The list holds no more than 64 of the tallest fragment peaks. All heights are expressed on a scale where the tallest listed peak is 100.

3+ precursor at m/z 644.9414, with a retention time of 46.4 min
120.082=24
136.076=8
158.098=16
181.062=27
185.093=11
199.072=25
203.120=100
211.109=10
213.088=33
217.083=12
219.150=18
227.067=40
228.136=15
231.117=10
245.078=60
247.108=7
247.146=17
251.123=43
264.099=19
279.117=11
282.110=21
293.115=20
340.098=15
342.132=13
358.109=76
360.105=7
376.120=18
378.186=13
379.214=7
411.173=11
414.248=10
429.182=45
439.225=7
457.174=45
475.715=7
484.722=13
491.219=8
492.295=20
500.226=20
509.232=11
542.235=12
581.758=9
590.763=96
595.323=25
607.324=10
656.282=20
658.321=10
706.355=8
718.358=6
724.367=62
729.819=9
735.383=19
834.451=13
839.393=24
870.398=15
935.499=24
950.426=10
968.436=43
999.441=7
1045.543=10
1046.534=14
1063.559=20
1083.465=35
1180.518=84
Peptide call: EDMVFMPDEDERKEY
Match confidence: very strong, 99%
Modified residues: none; Chemical formula: C82H121N19O31S2; Backbone bonds with an ion: 11 of 14; Observed mass: 1931.802 Da; Order not fixed by the main ion series: E1-D2, K13-Y15
Explained peaks: y3 +KEY 439.225; y4 +R 595.323; y5 +E 724.367; y6 +D 839.393; y7 +E 968.436; y7^2 484.722; y8 +D 1083.465; y8^2 542.235; y9 +P 1180.518; y9^2 590.763; y10^2 +M 656.282; y11^2 +F 729.819; b2 +ED 245.078; b3 +M 376.120; y2-H2O 293.115; y3-H2O^2 211.109; y5-H2O 706.355; y7-H2O 950.426; y7-H2O^2 475.715; y9-H2O^2 581.758; b2-H2O 227.067; b3-H2O 358.109; b4-H2O 457.174; a2 217.083; internal-PD-CO 185.093; internal-PD 213.088; internal-VF-CO 219.150; internal-MV 231.117; internal-VF 247.146; internal-FM-CO 251.123; internal-FM 279.117; internal-PDE 342.132; internal-DED 360.105; internal-MVF 378.186; internal-ERK 414.248; internal-MVFM 509.232; Imm-F 120.082; Imm-Y 136.076

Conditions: Organism(s): Homo sapiens. Frag. method: HCD.